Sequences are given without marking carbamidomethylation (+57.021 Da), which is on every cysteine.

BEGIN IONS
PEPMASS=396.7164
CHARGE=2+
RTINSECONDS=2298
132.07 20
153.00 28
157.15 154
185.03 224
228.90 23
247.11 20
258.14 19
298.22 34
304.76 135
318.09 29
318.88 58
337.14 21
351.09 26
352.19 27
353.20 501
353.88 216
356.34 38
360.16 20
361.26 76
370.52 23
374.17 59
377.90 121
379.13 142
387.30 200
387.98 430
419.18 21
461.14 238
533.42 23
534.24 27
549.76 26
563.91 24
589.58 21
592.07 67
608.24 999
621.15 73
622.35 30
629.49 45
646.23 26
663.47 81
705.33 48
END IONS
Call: SPFSNIK, secure
Calculated monoisotopic mass: 791.4178 Da | Mass error: +0.6 ppm | Matched intensity: 65% | Cleavages seen: 5 of 6 | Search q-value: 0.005 | Protein match: Tubuliform egg casing silk strands structural domain-containing protein (NPIL_571941, A0A8X6MY14) | Position in protein: 1422-1428 | Organism: Nephila pilipes | Precursor neutral mass: 791.418 Da | Stretches of unproven order: N5-I6
What each peak is:
| m/z | ion |
|---|---|
| 374.17 | y3 |
| 461.14 | y4 |
| 608.24 | y5 |
| 304.76 | y5(2+) |
| 705.33 | y6 |
| 353.20 | y6(2+) |
| 185.03 | b2 |
| 419.18 | b4 |
| 646.23 | b6 |
| 157.15 | a2 |
| 387.98 | prec-18(2+) |

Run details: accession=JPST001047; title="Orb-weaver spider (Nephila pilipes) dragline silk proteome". The sample was obtained from Nephila pilipes. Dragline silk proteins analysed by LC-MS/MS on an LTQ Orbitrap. Recorded for this sample: material: dragline silk. Digestion was done with trypsin. Measurements were performed with LTQ Orbitrap as the instrument. Fragment tolerance: 0.5 m/z.